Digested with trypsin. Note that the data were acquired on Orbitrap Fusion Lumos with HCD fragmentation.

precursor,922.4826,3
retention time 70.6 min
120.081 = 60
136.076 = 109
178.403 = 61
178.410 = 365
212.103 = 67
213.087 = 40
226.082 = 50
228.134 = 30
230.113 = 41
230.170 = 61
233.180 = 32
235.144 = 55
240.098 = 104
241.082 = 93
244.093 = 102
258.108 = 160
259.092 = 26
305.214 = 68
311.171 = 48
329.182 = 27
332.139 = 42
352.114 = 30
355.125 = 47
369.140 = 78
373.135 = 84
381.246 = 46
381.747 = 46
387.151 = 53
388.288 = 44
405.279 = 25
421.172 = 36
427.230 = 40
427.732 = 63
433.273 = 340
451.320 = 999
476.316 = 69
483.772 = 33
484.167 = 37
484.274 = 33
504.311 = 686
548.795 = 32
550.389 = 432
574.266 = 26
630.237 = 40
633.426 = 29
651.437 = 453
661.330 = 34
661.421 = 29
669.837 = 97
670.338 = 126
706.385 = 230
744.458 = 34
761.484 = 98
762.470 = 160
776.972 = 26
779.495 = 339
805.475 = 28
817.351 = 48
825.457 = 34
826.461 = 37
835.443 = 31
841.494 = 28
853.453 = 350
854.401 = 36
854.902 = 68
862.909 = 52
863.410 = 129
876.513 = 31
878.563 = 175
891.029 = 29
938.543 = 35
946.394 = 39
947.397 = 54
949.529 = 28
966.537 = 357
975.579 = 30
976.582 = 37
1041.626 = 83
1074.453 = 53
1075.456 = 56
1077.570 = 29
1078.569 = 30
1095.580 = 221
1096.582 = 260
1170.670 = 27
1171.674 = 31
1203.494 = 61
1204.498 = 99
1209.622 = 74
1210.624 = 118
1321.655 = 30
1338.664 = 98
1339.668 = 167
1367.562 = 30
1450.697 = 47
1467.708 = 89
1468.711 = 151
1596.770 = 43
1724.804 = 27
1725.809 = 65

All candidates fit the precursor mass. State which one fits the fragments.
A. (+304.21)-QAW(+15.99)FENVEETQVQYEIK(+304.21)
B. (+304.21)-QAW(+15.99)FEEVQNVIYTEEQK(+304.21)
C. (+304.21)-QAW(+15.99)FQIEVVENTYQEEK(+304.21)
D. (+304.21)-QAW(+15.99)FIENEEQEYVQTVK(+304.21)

D, sequence (+304.21)-QAW(+15.99)FIENEEQEYVQTVK(+304.21).

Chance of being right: 90%
Annotated peaks: y1 451.320 | b2 504.311 | y3 651.437 | y2 550.389 | b5 966.537 | b4 853.453 | b1 433.273 | y4 779.495 | b6 M+1 1096.582 | b3 706.385 | b6 1095.580 | y5 878.563 | internal-EQ 258.108 | y4-NH3 762.470 | b9 M+1 1468.711 | Y immonium 136.076 | internal-EQ-H2O 240.098 | internal-EN 244.093 | b8 1338.664 | y4-H2O 761.484 | internal-EE-H2O 241.082 | b9 1467.708 | internal-ENE 373.135 | y6 1041.626 | internal-EEQ-H2O 369.140 | b7 1209.622 | a2 476.316 | intact tag 305.214 | internal-QT-H2O 212.103 | F immonium 120.081 | internal-EEQ 387.151 | internal-EN-H2O 226.082 | internal-VQT-H2O 311.171 | internal-ENE-H2O 355.125 | y4-H2O++ 381.246 | internal-QT 230.113 | internal-QEY 421.172 | a5 938.543 | a4 825.457 | b4-H2O 835.443 | y7 M+1 1171.674 | b6-H2O M+1 1078.569 | internal-VQ 228.134 | y3-H2O 633.426 | b6-H2O 1077.570 | y7 1170.670 | b11 1724.804 | internal-VQT 329.182 | internal-EE 259.092 | a1 405.279